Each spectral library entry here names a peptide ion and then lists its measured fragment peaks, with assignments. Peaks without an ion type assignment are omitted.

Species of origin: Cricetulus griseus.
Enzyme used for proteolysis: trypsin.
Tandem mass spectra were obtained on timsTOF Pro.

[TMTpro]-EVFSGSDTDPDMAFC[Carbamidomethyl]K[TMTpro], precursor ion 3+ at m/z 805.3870
<pre>
mz = 120.0800, intensity = 100, id = F immonium
mz = 344.1280, intensity = 8, id = int. PDM
mz = 434.2570, intensity = 12, id = b1+
mz = 451.3210, intensity = 28, id = y1+
mz = 533.3270, intensity = 29, id = b2+
mz = 611.3500, intensity = 75, id = y2+
mz = 680.3910, intensity = 53, id = b3+
mz = 749.4080, intensity = 5, id = b4-H2O+
mz = 758.4160, intensity = 85, id = y3+
mz = 767.4260, intensity = 34, id = b4+
mz = 824.4460, intensity = 29, id = b5+
mz = 829.4540, intensity = 47, id = y4+
mz = 883.4830, intensity = 6, id = a6+
mz = 911.4770, intensity = 10, id = b6+
mz = 960.4920, intensity = 7, id = y5+
mz = 1026.5081, intensity = 22, id = b7+
mz = 1172.5740, intensity = 21, id = y7+
mz = 1242.5770, intensity = 40, id = b9+
mz = 1436.6510, intensity = 6, id = b11-H2O+
</pre>
Confidence: 99%